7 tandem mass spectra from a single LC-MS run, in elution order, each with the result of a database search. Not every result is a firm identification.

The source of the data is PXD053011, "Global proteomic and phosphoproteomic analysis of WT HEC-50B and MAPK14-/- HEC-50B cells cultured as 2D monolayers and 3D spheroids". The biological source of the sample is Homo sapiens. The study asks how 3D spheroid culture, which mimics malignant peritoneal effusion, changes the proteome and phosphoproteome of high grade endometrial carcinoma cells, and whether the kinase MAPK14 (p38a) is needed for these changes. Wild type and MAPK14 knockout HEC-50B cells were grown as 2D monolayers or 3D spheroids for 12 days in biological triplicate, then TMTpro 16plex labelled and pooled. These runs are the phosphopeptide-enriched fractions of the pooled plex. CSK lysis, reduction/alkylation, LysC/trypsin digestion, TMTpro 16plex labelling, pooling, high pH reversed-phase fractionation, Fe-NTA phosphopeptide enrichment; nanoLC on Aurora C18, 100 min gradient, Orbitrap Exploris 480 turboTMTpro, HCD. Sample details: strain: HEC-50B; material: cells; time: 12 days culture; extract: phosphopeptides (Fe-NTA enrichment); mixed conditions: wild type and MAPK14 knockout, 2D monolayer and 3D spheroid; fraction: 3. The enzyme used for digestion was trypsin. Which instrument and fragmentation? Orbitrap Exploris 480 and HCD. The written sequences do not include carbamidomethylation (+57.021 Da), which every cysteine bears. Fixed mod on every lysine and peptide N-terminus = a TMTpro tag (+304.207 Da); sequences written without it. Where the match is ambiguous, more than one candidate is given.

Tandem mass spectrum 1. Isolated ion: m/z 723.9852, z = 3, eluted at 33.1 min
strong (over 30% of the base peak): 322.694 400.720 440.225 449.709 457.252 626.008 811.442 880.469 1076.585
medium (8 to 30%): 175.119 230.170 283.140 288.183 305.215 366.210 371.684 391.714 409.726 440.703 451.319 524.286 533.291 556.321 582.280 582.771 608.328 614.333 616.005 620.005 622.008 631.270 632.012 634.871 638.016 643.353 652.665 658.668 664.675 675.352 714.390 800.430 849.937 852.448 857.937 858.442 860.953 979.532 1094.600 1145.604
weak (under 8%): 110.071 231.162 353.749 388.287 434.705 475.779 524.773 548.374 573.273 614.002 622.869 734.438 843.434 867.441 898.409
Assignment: RNS(ph)SS(ph)PVS(ph)PASVPGQR [0.95]
PTMs: phosphorylation on S3, phosphorylation on S5 and phosphorylation on S8 | Share of listed intensity explained: 48% | Source protein: Probable E3 ubiquitin-protein ligase IRF2BPL (IRF2BPL, Q9H1B7) | Protein positions: 655-670
Explained peaks:
ion	m/z
y1	175.12
b1++	231.16
int(PGQ)	283.14
b2++	288.18
tag ion	305.22
b3-H3PO4++	322.69
b4-H3PO4++	366.21
b3++	371.68
y4-NH3	440.23
b5-H3PO4++	449.71
y4	457.25
y5	556.32
b8-H3PO4++	631.27
y6	643.35
y7	714.39
y8	811.44
y9-H3PO4	880.47
b5-H3PO4	898.41
y10-H3PO4	979.53
y11-H3PO4	1076.59

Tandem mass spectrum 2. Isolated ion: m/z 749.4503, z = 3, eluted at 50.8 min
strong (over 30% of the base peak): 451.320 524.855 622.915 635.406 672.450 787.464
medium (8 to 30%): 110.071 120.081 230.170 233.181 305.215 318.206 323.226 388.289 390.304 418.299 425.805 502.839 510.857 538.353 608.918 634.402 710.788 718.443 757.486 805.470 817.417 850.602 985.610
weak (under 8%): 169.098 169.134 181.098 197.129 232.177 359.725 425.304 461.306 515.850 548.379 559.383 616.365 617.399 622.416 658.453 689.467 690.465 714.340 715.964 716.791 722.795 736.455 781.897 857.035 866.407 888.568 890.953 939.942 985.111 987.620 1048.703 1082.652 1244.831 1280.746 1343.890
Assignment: IKPTPVVST(ph)PSK [0.90]; or IKPTPVVS(ph)TPSK [0.10]
PTMs: phosphorylation on T9 | Share of listed intensity explained: 59% | Source protein: Nucleoprotein TPR (TPR, P12270) | Protein positions: 1669-1680
Explained peaks under the best match:
ion	m/z
int(PV-CO)	169.13
int(PV)	197.13
tag ion	305.22
y3++	318.21
y4-H3PO4++	359.73
a1	390.30
b1	418.30
b2++	425.81
y1	451.32
b4-H2O++	515.85
b4++	524.86
y2	538.35
y3-H2O	617.40
b6++	622.92
y3	635.41
b7++	672.45
b8++	715.96
p-H3PO4+++	716.79
y4-H3PO4	718.44
b9-H3PO4++	757.49
y5-H3PO4	805.47
b2	850.60
b4	1048.70
b6	1244.83
b7	1343.89

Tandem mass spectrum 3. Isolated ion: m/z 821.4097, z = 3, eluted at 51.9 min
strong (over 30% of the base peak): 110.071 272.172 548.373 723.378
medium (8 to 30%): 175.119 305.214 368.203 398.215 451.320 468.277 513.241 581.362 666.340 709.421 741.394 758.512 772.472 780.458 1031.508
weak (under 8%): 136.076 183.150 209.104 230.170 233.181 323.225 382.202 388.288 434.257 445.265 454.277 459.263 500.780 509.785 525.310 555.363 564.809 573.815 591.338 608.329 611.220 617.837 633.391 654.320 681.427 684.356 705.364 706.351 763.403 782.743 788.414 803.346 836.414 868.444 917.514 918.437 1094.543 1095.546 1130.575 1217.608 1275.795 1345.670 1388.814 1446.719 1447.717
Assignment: YLQAHTQSVYNYHLS(ph)PR via the M+1 peak [0.80]
Explained peaks:
ion	m/z
immonium H	110.07
immonium Y	136.08
y1	175.12
int(AH)	209.10
y2	272.17
tag ion	305.21
y4-H3PO4	454.28
b5++	459.26
b1	468.28
b6-H2O++	500.78
b6++	509.79
b7-H2O++	564.81
b7++	573.82
b2	581.36
y5-H3PO4	591.34
b8-H2O++	608.33
a3	681.43
b3	709.42
b4	780.46
p-H3PO4+++	788.41
y7-H3PO4	868.44
b5	917.51
y8-H3PO4	1031.51
y9-H3PO4	1130.58
y10-H3PO4	1217.61
y11-H3PO4	1345.67
y12-H3PO4	1446.72
y12-H3PO4 iso1	1447.72

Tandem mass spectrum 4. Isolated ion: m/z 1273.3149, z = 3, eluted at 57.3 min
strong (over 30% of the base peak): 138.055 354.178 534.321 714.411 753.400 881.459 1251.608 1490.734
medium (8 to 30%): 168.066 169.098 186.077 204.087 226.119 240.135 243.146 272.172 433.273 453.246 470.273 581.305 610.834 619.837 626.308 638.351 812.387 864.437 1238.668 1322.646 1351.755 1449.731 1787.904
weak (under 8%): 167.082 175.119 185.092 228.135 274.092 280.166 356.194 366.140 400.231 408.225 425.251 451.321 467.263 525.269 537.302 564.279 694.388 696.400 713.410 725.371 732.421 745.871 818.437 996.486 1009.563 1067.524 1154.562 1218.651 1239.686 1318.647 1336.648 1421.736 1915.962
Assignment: QTPT(ph)PPTTQLPQQVQPSLPAAPSADQPQQQPR via the M+1 peak [0.90]; or QTPTPPT(ph)TQLPQQVQPSLPAAPSADQPQQQPR via the M+1 peak [0.05]
PTMs: phosphorylation on T4 | Share of listed intensity explained: 80% | Source protein: Histone acetyltransferase p300 (EP300, Q09472) | Protein positions: 884-915
Explained peaks under the best match:
ion	m/z
int(PS-H2O)	167.08
int(PA)	169.10
y1	175.12
int(PS)	185.09
int(PQ)	226.12
int(QV)	228.14
int(PAA)	240.14
y2	272.17
int(PQQ)	354.18
int(QQV)	356.19
y3	400.23
b1	433.27
int(PQQV)	453.25
int(QLPQ)	467.26
int(PPTTQ)	525.27
b2	534.32
int(PSLPAA)	537.30
int(PQQVQ)	581.31
y11++	626.31
int(PPTTQL)	638.35
b4-H3PO4	714.41
y14++	745.87
y6	753.40
b4	812.39
y7-NH3	864.44
y7	881.46
y8	996.49
b7-H3PO4	1009.56
y9	1067.52
y10	1154.56
b9-H3PO4	1238.67
y11	1251.61
b9-H2O	1318.65
y12	1322.65
b9	1336.65
b10-H3PO4	1351.76
a10	1421.74
b10	1449.73
y14	1490.73
y17	1787.90
y18	1915.96

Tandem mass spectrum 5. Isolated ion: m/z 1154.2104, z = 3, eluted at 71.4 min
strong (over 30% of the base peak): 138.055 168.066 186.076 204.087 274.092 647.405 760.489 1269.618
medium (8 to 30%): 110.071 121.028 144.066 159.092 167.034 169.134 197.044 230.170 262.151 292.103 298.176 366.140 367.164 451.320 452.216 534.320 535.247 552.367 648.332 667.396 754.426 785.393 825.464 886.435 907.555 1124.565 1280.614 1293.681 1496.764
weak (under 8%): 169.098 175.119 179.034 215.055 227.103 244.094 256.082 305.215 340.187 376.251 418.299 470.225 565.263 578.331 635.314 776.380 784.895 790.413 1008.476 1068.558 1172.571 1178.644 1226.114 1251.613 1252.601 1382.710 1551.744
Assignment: ASALLFS(ph)SDEEDQWNIPASQTHLASDSR via the M+1 peak [0.60]; or ASALLFSS(ph)DEEDQWNIPASQTHLASDSR via the M+1 peak [0.40]
Explained peaks under the best match:
ion	m/z
immonium H	110.07
immonium W	159.09
y1	175.12
y2	262.15
tag ion	305.22
b1	376.25
b3	534.32
y5	535.25
y12++	635.31
b4	647.41
y6	648.33
b5	760.49
y7	785.39
y8	886.44
b6	907.56
y11	1172.57
b9-H3PO4	1178.64
y12-H2O	1251.61
y12-NH3	1252.60
y12	1269.62
y13	1382.71
b12-H3PO4	1551.74

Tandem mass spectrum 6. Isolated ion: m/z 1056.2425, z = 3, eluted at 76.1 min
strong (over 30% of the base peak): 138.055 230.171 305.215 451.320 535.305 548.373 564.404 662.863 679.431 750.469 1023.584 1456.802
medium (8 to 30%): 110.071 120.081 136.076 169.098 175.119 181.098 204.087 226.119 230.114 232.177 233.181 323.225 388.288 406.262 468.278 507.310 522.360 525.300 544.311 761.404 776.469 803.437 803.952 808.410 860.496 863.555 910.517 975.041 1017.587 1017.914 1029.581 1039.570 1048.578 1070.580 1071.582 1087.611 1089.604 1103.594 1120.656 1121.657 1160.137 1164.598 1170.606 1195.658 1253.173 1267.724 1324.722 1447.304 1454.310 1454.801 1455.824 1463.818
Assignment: TEPEGLRPAS(ph)PLALTQEQLADLK via the M+1 peak [0.99]
PTMs: phosphorylation on S10 | Share of listed intensity explained: 47% | Source protein: Isoform 2 of Zinc finger protein GLI2 (GLI2, P10070-2) | Protein positions: 51-73
Explained peaks:
ion	m/z
int(PA)	169.10
int(TQ)	230.11
tag ion	305.22
b1	406.26
y1	451.32
a2	507.31
b2	535.31
b7++	544.31
y2	564.40
b10-H3PO4++	662.86
y3	679.43
y4	750.47
b4	761.40
b12-NH3++	808.41
y5	863.56
b15-H3PO4++	910.52
b7-NH3	1070.58
b7-NH3 iso1	1071.58
b7	1087.61
y7	1120.66
y7 iso1	1121.66
b10-H3PO4	1324.72

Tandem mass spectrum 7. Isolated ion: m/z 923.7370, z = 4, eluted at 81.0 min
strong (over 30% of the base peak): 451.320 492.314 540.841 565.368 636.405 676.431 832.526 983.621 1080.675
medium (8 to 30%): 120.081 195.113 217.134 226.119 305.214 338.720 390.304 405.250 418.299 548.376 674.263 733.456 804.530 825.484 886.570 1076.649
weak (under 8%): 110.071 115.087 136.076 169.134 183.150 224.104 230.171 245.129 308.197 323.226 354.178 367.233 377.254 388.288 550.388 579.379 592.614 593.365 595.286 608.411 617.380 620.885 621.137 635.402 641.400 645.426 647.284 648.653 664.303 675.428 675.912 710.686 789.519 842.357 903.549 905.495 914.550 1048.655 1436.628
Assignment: LFAPVPFPSGSTEDVS(ph)PSGPQQPPPLPQK via the M+2 peak [0.45]; or LFAPVPFPS(ph)GSTEDVSPSGPQQPPPLPQK via the M+2 peak [0.15]; or LFAPVPFPSGS(ph)TEDVSPSGPQQPPPLPQK via the M+2 peak [0.15]; or LFAPVPFPSGSTEDVSPS(ph)GPQQPPPLPQK via the M+2 peak [0.10]
Source protein: Inactive tyrosine-protein kinase PRAG1 (PRAG1, Q86YV5) | Protein positions: 790-818
Explained peaks under the best match:
ion	m/z
immonium F	120.08
int(PP)	195.11
int(PF-CO)	217.13
int(PQ)	226.12
int(PF)	245.13
tag ion	305.21
int(PPL)	308.20
y3++	338.72
int(PQQ)	354.18
a1	390.30
int(PPPL)	405.25
b1	418.30
y1	451.32
y6++	492.31
y7++	540.84
b2	565.37
y2	579.38
int(PSGPQQ)	595.29
a3	608.41
b3	636.41
y3	676.43
b4	733.46
y4	789.52
a5	804.53
b5	832.53
y5	886.57
y6	983.62
a7	1048.66
b7	1076.65
y7	1080.68